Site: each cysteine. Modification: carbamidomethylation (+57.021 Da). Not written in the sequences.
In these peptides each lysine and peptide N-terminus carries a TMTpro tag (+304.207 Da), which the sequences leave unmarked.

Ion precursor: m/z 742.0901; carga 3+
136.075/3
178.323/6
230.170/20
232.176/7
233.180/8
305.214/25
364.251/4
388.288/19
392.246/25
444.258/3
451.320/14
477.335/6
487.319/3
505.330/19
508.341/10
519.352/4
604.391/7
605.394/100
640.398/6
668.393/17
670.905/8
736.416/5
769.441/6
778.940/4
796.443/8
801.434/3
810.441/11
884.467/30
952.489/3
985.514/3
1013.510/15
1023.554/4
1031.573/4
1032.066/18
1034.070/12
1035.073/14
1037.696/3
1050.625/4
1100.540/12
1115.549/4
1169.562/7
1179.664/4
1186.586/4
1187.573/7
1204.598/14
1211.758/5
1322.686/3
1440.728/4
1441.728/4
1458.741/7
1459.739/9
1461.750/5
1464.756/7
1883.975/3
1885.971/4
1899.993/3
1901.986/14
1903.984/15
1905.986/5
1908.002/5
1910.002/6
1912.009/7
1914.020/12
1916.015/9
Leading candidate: SLYTDESSKPGK
Match confidence: 99%
Modifications: only the fixed ones | Theoretical neutral mass: 2223.2568 Da | Backbone bonds with an ion: 11 of 11 | Protein's organism: Homo sapiens | Neutral mass: 2223.248 Da
Assignments: {"136.075": "Y immonium", "305.214": "tag ion", "364.251": "a1", "392.246": "b1", "451.320": "y1", "477.335": "a2", "487.319": "b2-H2O", "505.330": "b2", "508.341": "y2", "519.352": "y4^2+", "605.394": "y3", "640.398": "a3", "668.393": "b3", "670.905": "y7^2+", "736.416": "prec-NH3^3+", "769.441": "b4", "778.940": "y9^2+", "801.434": "b9-H2O^2+", "810.441": "b9^2+", "884.467": "b5", "985.514": "a6", "1013.510": "b6", "1037.696": "y4", "1100.540": "b7", "1169.562": "b8-H2O", "1187.573": "b8", "1211.758": "y6"}

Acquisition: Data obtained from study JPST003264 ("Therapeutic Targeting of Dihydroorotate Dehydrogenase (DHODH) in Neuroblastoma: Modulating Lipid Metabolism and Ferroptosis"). Sampled organism(s): Homo sapiens. Digestion enzyme: trypsin. These are HCD spectra acquired on Orbitrap Fusion Lumos.